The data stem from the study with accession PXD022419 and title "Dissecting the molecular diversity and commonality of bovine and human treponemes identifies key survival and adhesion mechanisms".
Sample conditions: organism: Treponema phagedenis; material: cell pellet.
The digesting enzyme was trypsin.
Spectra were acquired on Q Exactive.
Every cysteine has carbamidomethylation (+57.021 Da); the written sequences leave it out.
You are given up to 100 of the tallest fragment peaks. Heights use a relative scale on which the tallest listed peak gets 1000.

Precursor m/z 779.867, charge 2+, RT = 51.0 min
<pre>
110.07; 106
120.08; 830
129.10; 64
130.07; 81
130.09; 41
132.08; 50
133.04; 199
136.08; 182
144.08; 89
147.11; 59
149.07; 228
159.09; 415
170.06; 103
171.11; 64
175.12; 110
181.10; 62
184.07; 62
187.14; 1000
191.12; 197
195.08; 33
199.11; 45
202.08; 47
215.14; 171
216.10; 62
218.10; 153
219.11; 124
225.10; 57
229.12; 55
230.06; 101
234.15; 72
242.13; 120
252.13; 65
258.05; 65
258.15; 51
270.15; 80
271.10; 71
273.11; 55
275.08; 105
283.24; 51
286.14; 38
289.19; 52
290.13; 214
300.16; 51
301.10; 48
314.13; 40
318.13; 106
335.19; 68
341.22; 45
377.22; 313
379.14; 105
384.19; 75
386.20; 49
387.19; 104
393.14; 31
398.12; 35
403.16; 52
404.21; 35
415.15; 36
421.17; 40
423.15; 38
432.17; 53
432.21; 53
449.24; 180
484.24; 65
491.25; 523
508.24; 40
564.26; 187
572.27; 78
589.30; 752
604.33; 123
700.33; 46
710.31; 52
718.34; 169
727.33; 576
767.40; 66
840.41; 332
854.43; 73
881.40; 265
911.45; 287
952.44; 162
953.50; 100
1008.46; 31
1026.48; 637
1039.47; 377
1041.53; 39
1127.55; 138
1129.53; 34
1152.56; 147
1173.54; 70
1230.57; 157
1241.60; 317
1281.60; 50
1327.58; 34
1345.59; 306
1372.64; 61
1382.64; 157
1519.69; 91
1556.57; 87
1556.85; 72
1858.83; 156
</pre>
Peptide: WMNSSLIYDNTSK
Certainty: 0.99
Theoretical neutral mass: 1557.7133 Da
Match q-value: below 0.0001
Observed mass: 1557.719 Da
Residues whose order the peaks leave open: none
Fragment annotation:
ion	m/z
y1	147.11
y2	234.15
y3	335.19
y4	449.24
y5	564.26
y6	727.33
y7	840.41
y8	953.50
y10	1127.55
y11	1241.60
y12	1372.64
b2	318.13
b3	432.17
y1-H2O	129.10
y1-NH3	130.09
y4-NH3	432.21
b3-NH3	415.15
a2	290.13
int YDN	393.14
imm Y	136.08
imm W	159.09
Likely also present: FACNPTAVDLAVHSDHTELSAYEPDTTR/4 at m/z 780.11, with y1 175.12, b2 219.11, y3 377.22, b3 379.14, y5 589.30, y6 718.34, y7 881.40, y8 952.44, y9 1039.47, y10 1152.56, y11 1281.60, y12 1382.64, y16 1858.83